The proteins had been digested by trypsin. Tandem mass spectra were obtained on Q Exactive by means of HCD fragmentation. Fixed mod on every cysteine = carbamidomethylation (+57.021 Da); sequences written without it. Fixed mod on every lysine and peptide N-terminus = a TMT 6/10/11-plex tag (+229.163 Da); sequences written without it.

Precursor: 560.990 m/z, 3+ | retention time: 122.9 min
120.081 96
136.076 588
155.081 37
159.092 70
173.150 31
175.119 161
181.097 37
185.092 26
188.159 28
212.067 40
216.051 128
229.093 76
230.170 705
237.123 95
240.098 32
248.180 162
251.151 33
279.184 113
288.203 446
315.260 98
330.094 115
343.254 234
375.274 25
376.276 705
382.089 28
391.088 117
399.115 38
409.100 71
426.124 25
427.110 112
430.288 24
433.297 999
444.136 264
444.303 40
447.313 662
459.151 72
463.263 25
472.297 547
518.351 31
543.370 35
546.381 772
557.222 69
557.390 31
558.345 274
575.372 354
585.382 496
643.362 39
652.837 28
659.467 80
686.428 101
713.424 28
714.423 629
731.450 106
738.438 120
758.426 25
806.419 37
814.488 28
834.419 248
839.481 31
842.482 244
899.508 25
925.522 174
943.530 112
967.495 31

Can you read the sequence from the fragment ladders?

Precursor m/z = 560.990, charge = 3+, neutral mass = 1679.948 Da.

Here is the y series, read from the C-terminus and starting from water plus a proton (19.018):
y1 376.276: +357.258 = K(+229.16)
y2 447.313: +71.037 = A
y3 575.372: +128.059 = Q
y4 738.438: +163.066 = Y
y5 839.481: +101.043 = T
The last y ion falls 841.47 short of MH+, which corresponds to residues left unassigned

For the b series, read from the N-terminus and start from a proton (1.007):
b1 343.254: +342.247 = L/I with the terminal +229.16
b2 472.297: +129.043 = E
b3 585.382: +113.085 = L/I
b4 714.423: +129.041 = E
b5 842.482: +128.059 = Q
b6 943.530: +101.048 = T

Result: LELEQTYQAK, 1679.950 Da (calculated). The steps do not tell L from I, so the letters chosen there are not shown by the ladders.

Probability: 0.99
Annotated peaks:
- 136.076: imm Y
- 230.170: whole tag
- 315.260: a1
- 343.254: b1
- 376.276: y1
- 430.288: y2-NH3
- 444.303: a2
- 447.313: y2
- 472.297: b2
- 557.390: a3
- 558.345: y3-NH3
- 575.372: y3
- 585.382: b3
- 686.428: a4
- 714.423: b4
- 738.438: y4
- 814.488: a5
- 839.481: y5
- 842.482: b5
- 925.522: b6-H2O
- 943.530: b6